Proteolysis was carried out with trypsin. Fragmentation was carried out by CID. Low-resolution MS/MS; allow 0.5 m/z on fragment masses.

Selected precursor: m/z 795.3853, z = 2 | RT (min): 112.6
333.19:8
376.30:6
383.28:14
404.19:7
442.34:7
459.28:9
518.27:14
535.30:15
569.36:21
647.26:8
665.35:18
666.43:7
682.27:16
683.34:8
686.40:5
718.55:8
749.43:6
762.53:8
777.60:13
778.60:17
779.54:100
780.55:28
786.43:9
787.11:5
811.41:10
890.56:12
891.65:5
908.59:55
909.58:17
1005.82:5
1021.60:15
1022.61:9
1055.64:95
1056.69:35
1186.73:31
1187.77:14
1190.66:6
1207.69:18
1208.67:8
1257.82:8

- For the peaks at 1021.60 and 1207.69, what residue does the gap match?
  The gap is 186.09, which matches tryptophan (W), residue mass 186.08.

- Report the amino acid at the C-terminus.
  Lysine, K.

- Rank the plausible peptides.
  FANAMFEPLWNNK(+8.01) (secure, 99%)

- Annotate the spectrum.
  333.19 (b3) | 376.30 (a4) | 383.28 (y3) | 404.19 (b4) | 518.27 (b5-NH3) | 535.30 (b5) | 569.36 (y4) | 665.35 (b6-NH3) | 666.43 (b6-NH3 13C) | 682.27 (b6 or y5) | 686.40 (y11^2+) | 762.53 (y6-NH3) | 779.54 (y6) | 780.55 (y6 13C) | 786.43 (precursor-H2O^2+) | 811.41 (b7) | 890.56 (y7-H2O or b8-H2O) | 908.59 (y7) | 909.58 (y7 13C) | 1021.60 (b9) | 1022.61 (b9 13C) | 1055.64 (y8) | 1056.69 (y8 13C) | 1186.73 (y9) | 1187.77 (y9 13C) | 1190.66 (b10-NH3) | 1207.69 (b10) | 1208.67 (b10 13C) | 1257.82 (y10)